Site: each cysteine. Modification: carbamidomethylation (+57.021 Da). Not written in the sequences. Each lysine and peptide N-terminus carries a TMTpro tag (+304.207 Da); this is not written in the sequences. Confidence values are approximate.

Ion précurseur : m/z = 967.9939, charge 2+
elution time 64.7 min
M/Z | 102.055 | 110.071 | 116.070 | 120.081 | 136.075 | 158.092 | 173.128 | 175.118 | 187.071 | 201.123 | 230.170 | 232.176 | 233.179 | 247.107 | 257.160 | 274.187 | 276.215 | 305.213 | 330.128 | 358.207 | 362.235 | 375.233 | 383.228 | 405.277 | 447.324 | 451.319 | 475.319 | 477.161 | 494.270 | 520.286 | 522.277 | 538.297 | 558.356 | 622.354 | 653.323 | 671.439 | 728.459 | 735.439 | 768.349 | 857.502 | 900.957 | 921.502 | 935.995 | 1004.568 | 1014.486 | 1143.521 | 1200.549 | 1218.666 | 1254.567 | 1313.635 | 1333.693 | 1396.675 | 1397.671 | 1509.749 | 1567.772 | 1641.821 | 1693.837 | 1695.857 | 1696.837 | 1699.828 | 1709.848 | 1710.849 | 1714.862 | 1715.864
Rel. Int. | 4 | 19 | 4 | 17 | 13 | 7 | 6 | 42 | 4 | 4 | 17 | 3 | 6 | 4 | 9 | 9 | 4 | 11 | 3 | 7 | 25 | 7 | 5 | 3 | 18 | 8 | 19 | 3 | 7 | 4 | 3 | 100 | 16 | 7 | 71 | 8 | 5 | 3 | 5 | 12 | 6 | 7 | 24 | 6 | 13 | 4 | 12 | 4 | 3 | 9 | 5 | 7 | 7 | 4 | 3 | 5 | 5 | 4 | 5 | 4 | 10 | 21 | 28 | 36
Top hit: GLM(+15.99)LGEFVDDYTVR
Reliability: confident, 99%
Modifications: oxidation on M3; Theoretical neutral mass: 1933.9780 Da; Precursor mass error: -2.5 ppm; Matched intensity: 71%; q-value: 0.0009; From protein: 26S proteasome non-ATPase regulatory subunit 14 (PSMD14, O00487); Species: Homo sapiens; Measured neutral mass: 1933.973 Da
Peaks accounted for: 102.06 (E immonium), 120.08 (F immonium), 136.08 (Y immonium), 158.09 (y1-NH3), 173.13 (int(TV-CO)), 175.12 (y1), 187.07 (int(GE)), 201.12 (int(TV)), 257.16 (y2-NH3), 274.19 (y2), 305.21 (cleaved tag), 330.13 (int(VDD)), 358.21 (y3-NH3), 362.24 (b1), 375.23 (y3), 447.32 (a2), 475.32 (b2), 520.29 (y4-H2O), 538.30 (y4), 558.36 (b3-CH4SO), 622.35 (b3), 653.32 (y5), 671.44 (b4-CH4SO), 728.46 (b5-CH4SO), 735.44 (b4), 768.35 (y6), 857.50 (b6-CH4SO), 921.50 (b6), 936.00 (parent-CH4SO++), 1004.57 (b7-CH4SO), 1014.49 (y8), 1143.52 (y9), 1200.55 (y10), 1218.67 (b9-CH4SO), 1313.64 (y11), 1333.69 (b10-CH4SO), 1396.68 (y12-CH4SO), 1397.67 (y12-CH4SO isotope), 1509.75 (y13-CH4SO)

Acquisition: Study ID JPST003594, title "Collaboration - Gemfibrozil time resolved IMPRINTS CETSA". Organism(s): Homo sapiens. PC3 cells treated with gemfibrozil or DMSO, heat-challenged at several temperatures, soluble proteins digested, TMT16 labelled and pooled per temperature, fractionated offline, analysed on a Q Exactive. Experimental condition: strain: PC3; fraction: 8. The protein sample was treated with trypsin for digestion. The peptide ions were fragmented by HCD; the mass spectrometer was Q Exactive.